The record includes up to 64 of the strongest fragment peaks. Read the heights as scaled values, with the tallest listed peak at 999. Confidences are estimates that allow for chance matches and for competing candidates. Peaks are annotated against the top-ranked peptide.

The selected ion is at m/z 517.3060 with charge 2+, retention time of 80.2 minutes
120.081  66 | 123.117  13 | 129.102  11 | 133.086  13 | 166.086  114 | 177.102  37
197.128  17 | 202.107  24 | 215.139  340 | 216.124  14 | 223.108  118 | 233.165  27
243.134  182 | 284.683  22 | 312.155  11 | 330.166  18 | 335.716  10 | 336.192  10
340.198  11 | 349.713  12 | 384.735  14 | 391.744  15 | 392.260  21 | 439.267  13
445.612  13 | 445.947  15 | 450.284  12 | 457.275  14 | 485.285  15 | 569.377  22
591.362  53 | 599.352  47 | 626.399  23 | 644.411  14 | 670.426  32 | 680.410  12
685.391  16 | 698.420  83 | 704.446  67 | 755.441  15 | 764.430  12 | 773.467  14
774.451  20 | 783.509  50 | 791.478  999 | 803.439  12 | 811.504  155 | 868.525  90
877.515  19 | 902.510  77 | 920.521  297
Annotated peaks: {"166.086": "y1 +F", "223.108": "y2 +G", "336.192": "y3 +L", "591.362": "y5 +RV", "704.446": "y6 +L", "791.478": "y7 +S", "920.521": "y8 +E", "243.134": "b2 +LE", "330.166": "b3 +S", "599.352": "b5 +LR", "698.420": "b6 +V", "349.713": "b6(2+)", "811.504": "b7 +L", "868.525": "b8 +G", "773.467": "y7-H2O", "774.451": "y7-NH3", "902.510": "y8-H2O", "312.155": "b3-H2O", "680.410": "b6-H2O", "215.139": "a2", "670.426": "a6", "783.509": "a7", "120.081": "imm F"}
What it could be:
* LESLRVLGF [almost certain, 99%]
Mods: none
Molecular formula: C48H80N12O13
Theoretical neutral mass: 1032.5968 Da
Matched intensity: 86%
Cleavages seen: 8 of 8
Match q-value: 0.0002

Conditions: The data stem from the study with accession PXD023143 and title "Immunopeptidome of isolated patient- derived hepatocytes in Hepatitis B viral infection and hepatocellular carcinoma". Organism of origin: Homo sapiens. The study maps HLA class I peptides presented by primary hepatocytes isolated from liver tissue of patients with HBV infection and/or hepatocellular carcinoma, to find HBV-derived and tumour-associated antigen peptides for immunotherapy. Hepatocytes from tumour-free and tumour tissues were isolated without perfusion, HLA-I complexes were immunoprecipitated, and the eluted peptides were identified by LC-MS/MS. Sample details: extract: HLA-I bound peptides (immunoprecipitation). Peptides analyzed as is, no protease digest. Instrument and fragmentation method: Orbitrap Fusion Lumos, HCD.